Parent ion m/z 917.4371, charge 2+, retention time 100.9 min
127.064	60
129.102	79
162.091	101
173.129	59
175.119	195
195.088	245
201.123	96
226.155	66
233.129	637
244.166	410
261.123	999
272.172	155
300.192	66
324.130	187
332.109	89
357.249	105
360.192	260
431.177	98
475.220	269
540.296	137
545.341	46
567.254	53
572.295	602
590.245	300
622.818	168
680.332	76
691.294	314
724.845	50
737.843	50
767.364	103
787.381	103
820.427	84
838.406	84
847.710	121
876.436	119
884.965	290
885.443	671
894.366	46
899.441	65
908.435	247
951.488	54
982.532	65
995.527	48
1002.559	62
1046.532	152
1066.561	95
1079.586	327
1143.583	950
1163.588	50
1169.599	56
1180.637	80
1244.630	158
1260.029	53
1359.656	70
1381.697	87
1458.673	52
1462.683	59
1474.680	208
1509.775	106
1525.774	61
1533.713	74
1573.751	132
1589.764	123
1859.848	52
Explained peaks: y(1)+ +R at 175.119; y(4)+ +KLE at 545.341; y(6)+ +QM(+15.99) at 820.427; y(8)+ +PE at 1046.532; y(9)+ +P at 1143.583; y(9)++ at 572.295; y(10)+ +T at 1244.630; y(10)++ at 622.818; y(11)+ +D at 1359.656; y(11)++ at 680.332; y(12)+ +D at 1474.680; y(12)++ at 737.843; y(13)+ +V at 1573.751; y(13)++ at 787.381; b(2)+ +(+26.02)-AY at 261.123; b(3)+ +V at 360.192; b(4)+ +D at 475.220; b(5)+ +D at 590.245; b(6)+ +T at 691.294; y(8)-CH4SO+ at 982.532; y(9)-CH4SO+ at 1079.586; y(9)-CH4SO++ at 540.296; y(10)-CH4SO+ at 1180.637; a(2)+ at 233.129; prec-CH4SO++ at 885.443; prec-H2O++ at 908.435; internal DDT at 332.109; internal VDDT at 431.177
Peptide matches:
- (+26.02)-AYVDDTPPEQM(+15.99)KLER - probable, 85%
Calculated mass: 1832.8615 Da | Matched intensity: 68% | Taxon: Drosophila melanogaster | Neutral mass: 1832.860 Da | Stretches of unproven order: A1-Y2, P8-E9, Q10-M11, K12-E14

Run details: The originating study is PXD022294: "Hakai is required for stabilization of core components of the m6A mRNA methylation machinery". This one is from Drosophila melanogaster. Recorded for this sample: strain: S2R+; material: cells; genotype: control knockdown (lacZ dsRNA). Enzyme used for proteolysis: trypsin. Which instrument and fragmentation? Q Exactive Plus and HCD.